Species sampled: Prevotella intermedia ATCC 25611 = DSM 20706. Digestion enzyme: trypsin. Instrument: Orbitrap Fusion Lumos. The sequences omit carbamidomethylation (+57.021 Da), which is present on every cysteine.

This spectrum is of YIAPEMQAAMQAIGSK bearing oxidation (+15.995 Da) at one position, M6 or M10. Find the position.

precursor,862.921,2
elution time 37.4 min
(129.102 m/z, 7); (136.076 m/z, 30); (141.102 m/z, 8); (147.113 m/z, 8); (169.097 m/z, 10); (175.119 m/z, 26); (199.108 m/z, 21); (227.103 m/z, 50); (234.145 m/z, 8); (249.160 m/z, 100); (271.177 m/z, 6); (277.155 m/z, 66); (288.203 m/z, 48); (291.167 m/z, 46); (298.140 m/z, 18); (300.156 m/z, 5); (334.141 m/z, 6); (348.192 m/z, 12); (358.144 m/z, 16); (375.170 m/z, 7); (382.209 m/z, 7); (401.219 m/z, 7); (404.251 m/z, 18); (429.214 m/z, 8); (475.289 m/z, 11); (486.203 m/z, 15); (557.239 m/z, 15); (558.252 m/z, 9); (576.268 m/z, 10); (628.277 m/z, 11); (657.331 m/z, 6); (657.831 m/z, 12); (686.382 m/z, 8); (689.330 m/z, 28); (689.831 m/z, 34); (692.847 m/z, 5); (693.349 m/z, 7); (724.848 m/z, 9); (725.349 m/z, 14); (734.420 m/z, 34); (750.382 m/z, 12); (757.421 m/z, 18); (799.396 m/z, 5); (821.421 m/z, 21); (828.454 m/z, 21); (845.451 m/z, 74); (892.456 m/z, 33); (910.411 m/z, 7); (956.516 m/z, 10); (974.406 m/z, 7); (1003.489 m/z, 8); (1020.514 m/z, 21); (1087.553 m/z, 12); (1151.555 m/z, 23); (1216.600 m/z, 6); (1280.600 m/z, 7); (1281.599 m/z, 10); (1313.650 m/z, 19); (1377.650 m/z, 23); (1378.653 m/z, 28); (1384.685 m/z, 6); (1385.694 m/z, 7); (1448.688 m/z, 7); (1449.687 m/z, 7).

The fragment evidence, y8 at 821.421, y9 at 892.456 and y10 at 1020.514, agrees with M10 but not with M6. The site is M10, that is, YIAPEMQAAM[+15.9949]QAIGSK.

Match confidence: firm, 99%
Peak annotations: y1-18 129.102 | imm Y 136.076 | int. AP-28 141.102 | y1 147.113 | int. AP 169.097 | int. PE-28 199.108 | int. PE 227.103 | y2 234.145 | a2 249.160 | b2 277.155 | y3 291.167 | int. APE 298.140 | b3 348.192 | int. PEM 358.144 | y4 404.251 | y5 475.289 | int. PEMQ 486.203 | int. PEMQA 557.239 | int. PEMQAA 628.277 | y13-64^2 657.331 | y7-64 686.382 | y13^2 689.330 | y13^2 isotope 689.831 | y14-64^2 692.847 | y14-64^2 isotope 693.349 | y14^2 724.848 | y14^2 isotope 725.349 | y7 750.382 | y8-64 757.421 | y8 821.421 | y9-64 828.454 | y9 892.456 | y10-64 956.516 | y10-17 1003.489 | y10 1020.514 | y11-64 1087.553 | y11 1151.555 | y12-64 1216.600 | y12 1280.600 | y12 isotope 1281.599 | y13-64 1313.650 | y13 1377.650 | y13 isotope 1378.653 | y14-64 1384.685 | y14-64 isotope 1385.694 | y14 1448.688 | y14 isotope 1449.687